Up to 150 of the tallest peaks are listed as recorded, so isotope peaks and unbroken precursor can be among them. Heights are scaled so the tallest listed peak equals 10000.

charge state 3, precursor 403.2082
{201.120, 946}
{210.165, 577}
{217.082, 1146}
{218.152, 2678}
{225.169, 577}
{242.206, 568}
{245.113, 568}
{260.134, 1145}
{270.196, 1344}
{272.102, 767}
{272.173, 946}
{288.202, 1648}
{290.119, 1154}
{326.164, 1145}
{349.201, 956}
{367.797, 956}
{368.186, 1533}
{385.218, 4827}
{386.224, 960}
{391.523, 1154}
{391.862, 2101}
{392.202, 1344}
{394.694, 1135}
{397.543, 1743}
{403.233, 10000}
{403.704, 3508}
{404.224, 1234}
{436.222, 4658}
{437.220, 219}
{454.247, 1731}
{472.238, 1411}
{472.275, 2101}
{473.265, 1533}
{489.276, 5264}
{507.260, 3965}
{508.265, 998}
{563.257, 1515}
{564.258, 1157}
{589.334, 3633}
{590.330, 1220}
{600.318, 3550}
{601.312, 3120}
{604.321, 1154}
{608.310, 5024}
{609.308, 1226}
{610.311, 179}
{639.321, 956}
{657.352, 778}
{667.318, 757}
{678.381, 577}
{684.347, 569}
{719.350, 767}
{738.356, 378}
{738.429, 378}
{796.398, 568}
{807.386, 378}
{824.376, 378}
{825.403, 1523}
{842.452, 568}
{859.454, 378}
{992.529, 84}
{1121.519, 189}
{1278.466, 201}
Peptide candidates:
1) RLDSQTASMAK (0.99)
Modified residues: none
Matched intensity: 36%
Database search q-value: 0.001
Order not fixed by the main ion series: R1-L2, S4-Q5, S8-M9, A10-K11
Peaks accounted for: y(6) (608.310) | b(3) (385.218) | y(4) (436.222) | y(5) (507.260) | b(5) (600.318) | y(2) (218.152) | b(4)-H2O (454.247) | b(3)-NH3 (368.186) | b(2) (270.196) | y(6) 13C (609.308) | internal ASM (290.119) | y(5) 13C (508.265) | b(3) 13C (386.224) | y(2)-NH3 (201.120) | y(7)-NH3 (719.350) | b(6)-NH3 (684.347) | y(6) 13C2 (610.311)

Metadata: The specimen is from Oncorhynchus mykiss. Conditions of this sample: material: posterior intestinal mucosa; treatment: Yersinia ruckeri biotype 2 (A7959-11) bath exposure; time: 3 days post exposure; extract: FASP tryptic digest. The protein sample was treated with trypsin for digestion. The data come from TripleTOF 5600.